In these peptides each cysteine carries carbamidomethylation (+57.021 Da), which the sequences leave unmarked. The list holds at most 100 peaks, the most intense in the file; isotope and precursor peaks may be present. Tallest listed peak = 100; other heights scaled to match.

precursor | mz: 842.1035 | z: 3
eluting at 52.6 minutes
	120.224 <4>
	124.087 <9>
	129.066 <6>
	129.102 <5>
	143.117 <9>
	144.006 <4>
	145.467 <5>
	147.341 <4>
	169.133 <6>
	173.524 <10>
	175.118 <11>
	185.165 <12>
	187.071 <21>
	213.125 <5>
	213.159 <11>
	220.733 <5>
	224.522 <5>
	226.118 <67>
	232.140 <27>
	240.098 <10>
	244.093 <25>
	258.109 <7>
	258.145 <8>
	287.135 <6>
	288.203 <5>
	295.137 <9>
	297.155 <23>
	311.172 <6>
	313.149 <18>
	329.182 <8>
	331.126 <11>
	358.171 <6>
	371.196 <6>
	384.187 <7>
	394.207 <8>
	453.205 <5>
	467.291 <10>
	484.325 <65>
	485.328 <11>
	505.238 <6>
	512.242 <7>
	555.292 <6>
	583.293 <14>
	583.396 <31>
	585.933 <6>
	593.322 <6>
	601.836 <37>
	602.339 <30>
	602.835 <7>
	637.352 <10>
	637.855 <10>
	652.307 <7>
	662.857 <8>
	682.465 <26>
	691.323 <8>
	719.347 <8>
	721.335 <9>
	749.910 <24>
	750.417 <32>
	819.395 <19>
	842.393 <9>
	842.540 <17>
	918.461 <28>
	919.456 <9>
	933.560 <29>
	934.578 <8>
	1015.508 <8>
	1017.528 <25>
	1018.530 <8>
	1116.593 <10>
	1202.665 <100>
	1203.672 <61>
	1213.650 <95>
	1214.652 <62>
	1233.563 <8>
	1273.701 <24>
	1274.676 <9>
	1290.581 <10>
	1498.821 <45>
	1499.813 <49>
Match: GEGISPQSAQAPQAPGDNHVVPVLR
Assignment confidence: fairly high
Close rivals: none
Modified residues: none
Theoretical neutral mass: 2523.2830 Da
Intensity explained: 57%
Protein: Major vault protein (MVP, Q14764)
Location: 869-893
Observed mass: 2523.289 Da
Order taken from the database: G1-E2, I4-A11, P12-Q13, P15-D17, N18-H19, P22-V23
Annotated peaks:
- 175.118: y_1
- 288.203: y_2
- 484.325: y_4
- 583.396: y_5
- 682.465: y_6
- 933.560: y_8
- 467.291: y_8^2+
- 1202.665: y_11
- 601.836: y_11^2+
- 1273.701: y_12
- 637.352: y_12^2+
- 1498.821: y_14
- 749.910: y_14^2+
- 187.071: b_2
- 244.093: b_3
- 593.322: y_11-NH3^2+
- 226.118: int APG
- 258.145: int GIS
- 287.135: int QSA
- 297.155: int QAP
- 313.149: int SPQ
- 358.171: int SAQA
- 384.187: int PQSA
- 394.207: int PQAP
- 485.328: y_4 M+1
- 602.339: y_11^2+ M+1
- 637.855: y_12^2+ M+1
- 750.417: y_14^2+ M+1
- 1203.672: y_11 M+1
- 1499.813: y_14 M+1

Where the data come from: The specimen is from Homo sapiens. Recorded for this sample: strain: HCA2-hTert; material: primary fibroblasts; genotype: ATG5 knockout; treatment: heavy SILAC labeling (13C6 Arg, 13C6 Lys); time: 0 days of labeling; medium: SILAC MEM with 15% dialyzed FBS; setting: confluent quiescent culture. The fragmentation method was HCD.